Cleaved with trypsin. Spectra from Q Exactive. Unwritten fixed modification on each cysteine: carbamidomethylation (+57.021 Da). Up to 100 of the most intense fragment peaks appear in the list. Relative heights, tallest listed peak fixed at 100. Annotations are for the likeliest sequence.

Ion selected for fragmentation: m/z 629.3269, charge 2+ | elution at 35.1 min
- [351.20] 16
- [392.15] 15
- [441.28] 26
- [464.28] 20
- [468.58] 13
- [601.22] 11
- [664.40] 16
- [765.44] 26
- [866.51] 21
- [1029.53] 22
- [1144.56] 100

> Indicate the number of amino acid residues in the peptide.
11 residues.

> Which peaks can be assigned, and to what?
351.20 y3 +GFK
464.28 y4 +L
664.40 y6 +TV
765.44 y7 +T
866.51 y8 +T
1029.53 y9 +M(diox)
1144.56 y10 +D
392.15 b3 +IDM(diox)

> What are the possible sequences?
IDM(diox)TTTVLGFK 90%

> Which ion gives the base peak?
For m/z 1144.56, the assignment is y10: the last 10 residues (DMTTTVLGFK), charge 1+.

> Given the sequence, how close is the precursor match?
Expected m/z 629.3234; deviation +5.6 ppm.

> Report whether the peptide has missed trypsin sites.
No site was missed.